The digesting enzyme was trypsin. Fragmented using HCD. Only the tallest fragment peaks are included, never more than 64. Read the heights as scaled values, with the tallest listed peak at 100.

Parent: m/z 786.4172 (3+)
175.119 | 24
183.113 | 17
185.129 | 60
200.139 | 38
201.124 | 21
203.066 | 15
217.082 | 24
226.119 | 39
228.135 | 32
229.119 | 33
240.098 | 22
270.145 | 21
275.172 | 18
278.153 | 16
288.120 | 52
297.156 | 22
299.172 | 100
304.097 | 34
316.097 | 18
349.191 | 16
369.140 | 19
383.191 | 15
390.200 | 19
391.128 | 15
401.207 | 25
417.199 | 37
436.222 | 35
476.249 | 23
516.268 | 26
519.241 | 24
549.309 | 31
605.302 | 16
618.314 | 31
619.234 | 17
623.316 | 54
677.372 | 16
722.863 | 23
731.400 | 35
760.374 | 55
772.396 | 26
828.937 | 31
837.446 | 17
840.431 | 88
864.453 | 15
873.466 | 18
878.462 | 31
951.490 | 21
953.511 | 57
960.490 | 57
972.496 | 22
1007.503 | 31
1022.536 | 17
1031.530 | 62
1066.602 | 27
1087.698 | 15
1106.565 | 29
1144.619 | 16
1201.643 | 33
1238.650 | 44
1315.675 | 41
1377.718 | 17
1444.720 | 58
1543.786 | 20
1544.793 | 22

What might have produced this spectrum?
TSVEVPAPQAGTIVEFLVEDGAK, high, 99%

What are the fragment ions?
y(2)-H2O 200.14
y(2)-NH3 201.12
b(3)-H2O 270.15
y(3) 275.17
int APQ 297.16
y(4) 390.20
b(4) 417.20
b(5) 516.27
y(5) 519.24
y(6) 618.31
y(7) 731.40
y(16)-NH3^2 828.94
y(16)^2 837.45
y(17)-NH3^2 864.45
y(8) 878.46
y(9) 1007.50
y(10) 1106.57
y(11)-H2O 1201.64
y(13) 1377.72
Probable second peptide in the scan: AINLSEALVENGLASLHFTAER/3 at m/z 785.75, with y(1) 175.12, b(2) 185.13, b(3) 299.17, y(4) 476.25, y(5) 623.32, y(6) 760.37, y(8) 960.49, y(9) 1031.53, y(10) 1144.62, y(12) 1315.68, y(13) 1444.72, y(14) 1543.79